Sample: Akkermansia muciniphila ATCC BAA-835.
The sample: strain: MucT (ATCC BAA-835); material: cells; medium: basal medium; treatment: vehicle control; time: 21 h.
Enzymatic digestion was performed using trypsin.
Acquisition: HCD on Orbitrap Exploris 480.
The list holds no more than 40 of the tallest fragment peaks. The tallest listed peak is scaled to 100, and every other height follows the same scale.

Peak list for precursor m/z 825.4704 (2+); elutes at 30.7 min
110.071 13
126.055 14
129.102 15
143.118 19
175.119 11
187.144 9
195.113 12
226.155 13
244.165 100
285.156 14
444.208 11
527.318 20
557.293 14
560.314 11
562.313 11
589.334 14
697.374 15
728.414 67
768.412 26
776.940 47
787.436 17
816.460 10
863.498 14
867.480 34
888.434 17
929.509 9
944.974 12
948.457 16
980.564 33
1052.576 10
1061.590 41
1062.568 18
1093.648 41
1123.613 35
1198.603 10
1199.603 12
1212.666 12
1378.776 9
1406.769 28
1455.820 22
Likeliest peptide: TLDNILIVAHGNTLR [99%]
Mods: none
Chemical formula: C72H124N22O22
Precursor error: +0.1 ppm
Matched intensity: 27%
Bonds covered: 8 of 14
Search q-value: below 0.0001
Organism: Akkermansia muciniphila
Neutral mass: 1648.926 Da
Order taken from the database: T1-N4, G11-L14
Peak labels: y1+ at 175.119, y5+ at 560.314, y6+ at 697.374, y7+ at 768.412, y8+ at 867.480, y9+ at 980.564, y10+ at 1093.648, b4+ at 444.208, b5+ at 557.293, a2+ at 187.144, precursor-H2O++ at 816.460, imm(H) at 110.071